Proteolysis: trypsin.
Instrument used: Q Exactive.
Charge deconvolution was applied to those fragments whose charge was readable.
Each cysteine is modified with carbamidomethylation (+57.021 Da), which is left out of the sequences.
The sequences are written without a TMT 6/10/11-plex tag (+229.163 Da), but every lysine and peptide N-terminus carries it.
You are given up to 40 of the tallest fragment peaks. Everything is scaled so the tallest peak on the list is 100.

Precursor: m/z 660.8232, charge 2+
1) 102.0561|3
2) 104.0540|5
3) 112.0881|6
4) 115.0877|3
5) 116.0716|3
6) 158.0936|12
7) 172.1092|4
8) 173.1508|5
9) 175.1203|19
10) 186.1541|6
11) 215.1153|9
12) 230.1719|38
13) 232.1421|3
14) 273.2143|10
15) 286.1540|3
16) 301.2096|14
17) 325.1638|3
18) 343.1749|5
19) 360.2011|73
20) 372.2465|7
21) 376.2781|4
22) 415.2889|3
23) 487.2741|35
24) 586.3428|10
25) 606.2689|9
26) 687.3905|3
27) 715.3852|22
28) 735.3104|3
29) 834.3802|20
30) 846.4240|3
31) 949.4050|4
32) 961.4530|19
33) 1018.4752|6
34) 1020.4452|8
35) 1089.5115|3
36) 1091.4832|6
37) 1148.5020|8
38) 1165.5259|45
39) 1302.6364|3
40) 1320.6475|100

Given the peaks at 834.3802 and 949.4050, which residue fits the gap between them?
Delta = 115.0248; match: aspartate (D) (residue mass 115.0269).

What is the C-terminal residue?
R = arginine.

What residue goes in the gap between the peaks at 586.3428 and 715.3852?
The spacing comes out at 129.0424. That corresponds to glutamate (E), residue mass 129.0426.

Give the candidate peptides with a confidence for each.
* AADVEMDGAGR, 99%

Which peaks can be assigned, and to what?
1320.6475 precursor | 360.2011 y4 | 230.1719 cleaved tag | 487.2741 b3 | 715.3852 b5 | 834.3802 y8 | 961.4530 b7 | 175.1203 y1 | 301.2096 b1 | 158.0936 y1-NH3 | 586.3428 b4 | 273.2143 a1 | 215.1153 y2-NH3 | 606.2689 y6 | 1020.4452 y10 | 372.2465 b2 | 1018.4752 b8 | 112.0881 Imm-R-NH3 | 104.0540 Imm-M | 343.1749 y4-NH3 | 949.4050 y9 | 846.4240 b6 | 735.3104 y7 | 687.3905 a5 | 232.1421 y2 | 102.0561 Imm-E | 1089.5115 b9 | 286.1540 y3-NH3

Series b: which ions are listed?
b1, b2, b3, b4, b5, b6, b7, b8 and b9.

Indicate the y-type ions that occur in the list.
y1, y2, y4, y6, y7, y8, y9 and y10.